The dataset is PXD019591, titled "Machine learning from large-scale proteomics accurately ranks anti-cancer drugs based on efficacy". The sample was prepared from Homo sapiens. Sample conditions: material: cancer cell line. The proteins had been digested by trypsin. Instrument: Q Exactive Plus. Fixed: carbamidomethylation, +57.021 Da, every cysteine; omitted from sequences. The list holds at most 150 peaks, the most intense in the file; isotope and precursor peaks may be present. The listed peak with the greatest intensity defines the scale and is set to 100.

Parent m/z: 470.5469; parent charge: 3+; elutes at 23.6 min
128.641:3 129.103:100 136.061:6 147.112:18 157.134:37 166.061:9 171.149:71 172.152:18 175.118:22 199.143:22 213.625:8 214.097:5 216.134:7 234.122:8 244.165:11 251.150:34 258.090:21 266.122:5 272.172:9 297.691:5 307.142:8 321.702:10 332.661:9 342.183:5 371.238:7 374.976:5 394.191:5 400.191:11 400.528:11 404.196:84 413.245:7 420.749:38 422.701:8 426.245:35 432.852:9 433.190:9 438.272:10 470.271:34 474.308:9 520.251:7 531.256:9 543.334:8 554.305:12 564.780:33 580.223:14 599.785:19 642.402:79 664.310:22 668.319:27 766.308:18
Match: IHT(+79.97)GEKPYPCK (almost certain)
PTMs: phosphorylation on T3
Monoisotopic mass: 1408.6210 Da
Precursor error: -1.5 ppm
Share of listed intensity explained: 34%
Source protein: DNA-binding protein REPIN1 (REPIN1, Q9BWE0)
Taxon: Homo sapiens
Neutral mass: 1408.619 Da
Order taken from the database: T3-K6, P7-Y8
Assigned peaks:
129.103,y1-H2O
404.196,y3
251.150,b2
664.310,y5
599.785,y10-H3PO4^2
147.112,y1
531.256,y9-H3PO4^2
432.852,y10^3
332.661,y5^2
433.190,y10^3 M+1
307.142,y2
520.251,b5-H3PO4